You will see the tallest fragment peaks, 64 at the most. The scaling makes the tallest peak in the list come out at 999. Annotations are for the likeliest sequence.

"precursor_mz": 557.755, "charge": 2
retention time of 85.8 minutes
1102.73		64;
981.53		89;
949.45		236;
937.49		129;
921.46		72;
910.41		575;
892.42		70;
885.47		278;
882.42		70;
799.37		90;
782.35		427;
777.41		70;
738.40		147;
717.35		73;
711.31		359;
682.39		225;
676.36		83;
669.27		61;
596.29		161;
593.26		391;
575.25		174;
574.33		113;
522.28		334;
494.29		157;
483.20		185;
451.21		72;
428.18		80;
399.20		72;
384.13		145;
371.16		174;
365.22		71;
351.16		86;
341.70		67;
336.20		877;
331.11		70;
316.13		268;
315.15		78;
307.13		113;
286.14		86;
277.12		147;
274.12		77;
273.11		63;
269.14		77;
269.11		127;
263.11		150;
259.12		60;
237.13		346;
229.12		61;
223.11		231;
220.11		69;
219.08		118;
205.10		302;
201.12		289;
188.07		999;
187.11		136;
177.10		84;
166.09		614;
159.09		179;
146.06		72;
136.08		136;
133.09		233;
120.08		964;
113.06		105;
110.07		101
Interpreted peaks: 110.07 -> immonium H, 159.09 -> immonium W, 205.10 -> y1, 269.11 -> b2, 315.15 -> y2-H2O, 316.13 -> y2-NH3, 384.13 -> b3, 483.20 -> b4, 596.29 -> b5, 711.31 -> b6, 782.35 -> b7, 910.41 -> b8
Sequences that fit:
1. MHDVLDAQW | 0.99
Mods: none
Calculated mass: 1113.4913 Da
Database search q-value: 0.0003
Protein: H/ACA ribonucleoprotein complex subunit DKC1 (DKC1, O60832)
Position in protein: 263-271
Neutral mass: 1113.495 Da
Probably co-isolated: VHVWPGTDGF, charge 2, m/z 557.77; its peaks: 166.09 -> y1, 223.11 -> y2, 237.13 -> b2, 336.20 -> b3, 522.28 -> b4, 593.26 -> y6, 676.36 -> b6, 949.45 -> b9

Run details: The sample analysed here came from Homo sapiens. HLA class I immunopeptidomics of primary colorectal tumours was combined with matched RNA-seq. The aim was to find tumour-associated and aberrantly expressed tumour-specific antigens, and to test whether microsatellite-stable tumours are antigen poor compared with microsatellite-unstable ones. Each tumour gave one immunoprecipitation, injected twice. Conditions of this sample: material: primary tumor tissue (colon); clinical group: colorectal adenocarcinoma; extract: HLA class I peptides (W6/32 immunoprecipitation). Was there a digestion step? No, the peptides were measured without protease treatment. For these measurements the instrument was Orbitrap Ascend.